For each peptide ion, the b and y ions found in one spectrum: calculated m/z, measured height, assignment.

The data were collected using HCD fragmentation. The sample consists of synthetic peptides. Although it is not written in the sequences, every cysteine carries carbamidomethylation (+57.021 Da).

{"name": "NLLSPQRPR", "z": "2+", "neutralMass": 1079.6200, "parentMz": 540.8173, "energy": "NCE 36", "mz": [175.119,228.134,272.172,327.196,341.218,370.712,427.254,428.250,483.796,653.384,740.416,809.463,853.500,906.516], "intensity": [39.0,100.0,41.0,31.0,43.0,23.0,33.0,11.0,24.0,70.0,78.0,14.0,52.0,5.0], "ann": ["y1","b2","y2","y5²⁺","b3","y6²⁺","y7²⁺","b4","y8²⁺","y5","y6","b7","y7","b8"]}

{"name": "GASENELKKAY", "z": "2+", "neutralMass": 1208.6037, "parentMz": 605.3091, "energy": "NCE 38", "mz": [129.066,182.081,216.098,253.118,345.140,376.221,381.213,433.243,459.183,479.254,497.764,509.308,514.772,541.280,576.798,588.226,622.392,701.310,751.435,865.478,957.500,994.520,1028.537,1081.552], "intensity": [69.0,97.0,65.0,46.0,6.0,2.0,100.0,22.0,4.0,2.0,10.0,60.0,15.0,29.0,7.0,12.0,31.0,6.0,17.0,32.0,6.0,8.0,4.0,14.0], "ann": ["b2","y1","b3","y2","b4","y6²⁺","y3","y7²⁺","b5","b9²⁺","y8²⁺","y4","b10²⁺","y9²⁺","y10²⁺","b6","y5","b7","y6","y7","b9","y8","b10","y9"]}

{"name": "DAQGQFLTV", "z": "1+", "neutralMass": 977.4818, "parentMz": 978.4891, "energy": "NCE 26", "mz": [187.071,219.134,315.130,372.151,479.286,500.210,607.345,647.278,664.366,760.362,792.425,861.410], "intensity": [6.0,8.0,24.0,19.0,7.0,49.0,5.0,100.0,5.0,71.0,11.0,38.0], "ann": ["b2","y2","b3","b4","y4","b5","y5","b6","y6","b7","y7","b8"]}

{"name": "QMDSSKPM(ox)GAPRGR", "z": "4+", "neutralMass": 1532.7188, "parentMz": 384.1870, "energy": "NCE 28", "mz": [175.119,286.485,307.180,329.184,358.194,380.698,387.205,425.547,429.224,453.876,469.227,493.272,536.788,580.304,613.353,637.817], "intensity": [1.0,26.0,8.0,7.0,13.0,6.0,40.0,65.0,100.0,1.0,5.0,8.0,10.0,4.0,2.0,3.0], "ann": ["y1","y8³⁺","y6²⁺","y9³⁺","y10³⁺","y7²⁺","y11³⁺","y12³⁺","y8²⁺","b13³⁺","y13³⁺","y9²⁺","y10²⁺","y11²⁺","y6","y12²⁺"]}

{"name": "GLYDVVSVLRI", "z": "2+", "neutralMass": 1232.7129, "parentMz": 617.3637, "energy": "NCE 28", "mz": [171.113,288.203,334.176,401.287,449.203,500.355,532.311,548.271,587.388,647.340,686.456,734.372,785.524,900.551,1063.615], "intensity": [15.0,10.0,7.0,12.0,20.0,13.0,3.0,18.0,73.0,4.0,100.0,2.0,30.0,49.0,25.0], "ann": ["b2","y2","b3","y3","b4","y4","y9²⁺","b5","y5","b6","y6","b7","y7","y8","y9"]}

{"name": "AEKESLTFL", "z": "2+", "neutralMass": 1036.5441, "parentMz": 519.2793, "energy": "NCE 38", "mz": [132.102,201.087,279.170,329.182,458.225,545.257,658.341,759.388,837.472,906.457], "intensity": [98.0,23.0,100.0,12.0,28.0,26.0,20.0,21.0,7.0,3.0], "ann": ["y1","b2","y2","b3","b4","b5","b6","b7","y7","b8"]}

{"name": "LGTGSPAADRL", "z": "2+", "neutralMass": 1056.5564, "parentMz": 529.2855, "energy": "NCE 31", "mz": [132.102,171.113,272.160,288.203,321.682,329.182,365.198,403.230,416.214,444.233,463.738,474.267,545.304,642.357,729.389,786.410,887.458,926.469,944.480], "intensity": [1.0,11.0,7.0,6.0,28.0,2.0,6.0,3.0,5.0,3.0,20.0,7.0,8.0,100.0,15.0,24.0,10.0,3.0,17.0], "ann": ["y1","b2","b3","y2","y6²⁺","b4","y7²⁺","y3","b5","y9²⁺","b10²⁺","y4","y5","y6","y7","y8","y9","b10","y10"]}

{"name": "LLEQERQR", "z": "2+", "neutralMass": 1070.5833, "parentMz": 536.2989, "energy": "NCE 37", "mz": [175.119,227.175,294.664,303.178,356.218,358.694,423.215,459.279,479.757,613.319,716.380,769.420,845.422,897.479], "intensity": [100.0,73.1,6.0,29.9,11.9,85.1,47.8,26.9,44.8,9.0,7.5,20.9,28.4,20.9], "ann": ["y1","b2","y4²⁺","y2","b3","y5²⁺","y6²⁺","y3","y7²⁺","b5","y5","b6","y6","b7"]}

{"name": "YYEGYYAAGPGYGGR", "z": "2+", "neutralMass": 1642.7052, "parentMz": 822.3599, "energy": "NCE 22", "mz": [175.119,232.140,289.162,327.134,452.225,456.177,484.733,509.247,513.198,606.299,659.297,663.321,676.261,734.358,740.828,805.395,839.325,910.362,968.458,981.399,1038.420,1131.522,1188.543,1192.495,1317.586,1355.558,1412.579,1480.649], "intensity": [2.0,3.0,18.0,33.0,4.0,18.0,1.0,2.0,18.0,40.0,26.0,100.0,28.0,71.0,10.0,75.0,18.0,20.0,91.0,28.0,12.0,17.0,42.0,2.0,38.0,6.0,1.0,1.0], "ann": ["y1","y2","y3","b2","y4","b3","y10²⁺","y5","b4","y6","y13²⁺","y7","b5","y8","y14²⁺","y9","b6","b7","y10","b8","b9","y11","y12","b11","y13","b12","b13","y14"]}

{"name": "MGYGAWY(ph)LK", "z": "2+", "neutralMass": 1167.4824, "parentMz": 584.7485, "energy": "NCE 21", "mz": [147.113,189.069,260.197,352.133,409.154,480.191,490.717,503.227,519.228,666.270,689.306,760.343,817.364,909.300,980.428,1022.384,1037.449], "intensity": [9.0,27.0,9.0,36.0,12.0,19.0,74.0,21.0,17.0,7.0,55.0,27.0,100.0,5.0,32.0,7.0,68.0], "ann": ["y1","b2","y2","b3","b4","b5","y7²⁺","y3","y8²⁺","b6","y4","y5","y6","b7","y7","b8","y8"]}

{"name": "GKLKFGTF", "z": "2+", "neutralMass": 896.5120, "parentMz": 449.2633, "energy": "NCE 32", "mz": [166.086,186.124,267.134,299.208,324.155,420.753,427.303,471.224,599.319,631.393,712.403,732.440], "intensity": [95.0,61.0,30.0,15.0,4.0,9.0,6.0,17.0,55.0,6.0,100.0,13.0], "ann": ["y1","b2","y2","b3","y3","y7²⁺","b4","y4","y5","b6","y6","b7"]}

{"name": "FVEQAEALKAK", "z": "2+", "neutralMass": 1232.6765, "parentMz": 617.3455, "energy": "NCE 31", "mz": [147.113,218.150,247.144,346.245,376.187,459.329,494.277,530.366,543.811,575.282,659.409,730.446,858.504,987.547], "intensity": [85.7,21.4,57.1,21.4,14.3,14.3,42.8,14.3,21.4,21.4,35.7,50.0,35.7,100.0], "ann": ["y1","y2","b2","y3","b3","y4","y9²⁺","y5","y10²⁺","b5","y6","y7","y8","y9"]}

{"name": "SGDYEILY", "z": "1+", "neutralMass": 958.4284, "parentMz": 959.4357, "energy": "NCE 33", "mz": [145.061,182.081,260.088,295.165,423.151,537.292,552.194,665.278,778.362], "intensity": [4.0,4.0,63.0,9.0,27.0,3.0,100.0,33.0,4.0], "ann": ["b2","y1","b3","y2","b4","y4","b5","b6","b7"]}

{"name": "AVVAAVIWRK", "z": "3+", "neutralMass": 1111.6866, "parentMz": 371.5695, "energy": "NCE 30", "mz": [147.113,171.113,245.150,270.181,301.692,303.214,341.218,351.227,386.745,422.264,471.798,489.293,602.377,701.446,772.483,843.520], "intensity": [14.0,26.0,2.0,3.0,45.0,7.0,2.0,5.0,7.0,10.0,4.0,76.0,100.0,13.0,20.0,14.0], "ann": ["y1","b2","y3²⁺","b3","y4²⁺","y2","b4","y5²⁺","y6²⁺","y7²⁺","y8²⁺","y3","y4","y5","y6","y7"]}